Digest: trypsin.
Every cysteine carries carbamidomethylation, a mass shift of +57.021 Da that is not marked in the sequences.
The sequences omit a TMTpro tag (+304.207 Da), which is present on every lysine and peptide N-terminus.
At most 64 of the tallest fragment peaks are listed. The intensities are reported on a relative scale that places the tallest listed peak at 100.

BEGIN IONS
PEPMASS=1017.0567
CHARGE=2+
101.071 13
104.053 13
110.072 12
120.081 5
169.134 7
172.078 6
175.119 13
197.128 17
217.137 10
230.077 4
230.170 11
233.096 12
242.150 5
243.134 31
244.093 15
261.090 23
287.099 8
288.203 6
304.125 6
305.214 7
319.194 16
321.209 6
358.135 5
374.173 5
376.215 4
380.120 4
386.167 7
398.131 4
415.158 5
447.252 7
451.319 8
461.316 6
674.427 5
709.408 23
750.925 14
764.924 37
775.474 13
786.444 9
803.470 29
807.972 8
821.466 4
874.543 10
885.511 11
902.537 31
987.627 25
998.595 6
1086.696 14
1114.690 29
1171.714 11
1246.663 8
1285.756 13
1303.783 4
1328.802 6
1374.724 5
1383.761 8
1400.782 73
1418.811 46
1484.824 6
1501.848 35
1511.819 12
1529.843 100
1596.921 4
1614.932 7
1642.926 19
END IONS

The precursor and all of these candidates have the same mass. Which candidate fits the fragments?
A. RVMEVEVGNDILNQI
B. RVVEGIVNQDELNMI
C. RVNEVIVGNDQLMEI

C: RVNEVIVGNDQLMEI. b and y ions matched: 1 for A, 2 for B and 10 for C.

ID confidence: 0.99
Identified fragments: b1 = 461.316, b3 = 674.427, b4 = 803.470, b5 = 902.537, b7 = 1114.690, b8 = 1171.714, b9 = 1285.756, b10 = 1400.782, b11^2 = 764.924, b12^2 = 821.466, y2-H2O = 243.134, y3-H2O = 374.173, b4-NH3 = 786.444, b5-NH3 = 885.511, b6-NH3 = 998.595, b10-NH3 = 1383.761, b11-NH3 = 1511.819, a4 = 775.474, a5 = 874.543, a7 = 1086.696, internal GND = 287.099, internal NDQ = 358.135, internal VGND = 386.167, internal GNDQ = 415.158, imm. Q = 101.071, imm. M = 104.053, cleaved tag = 305.214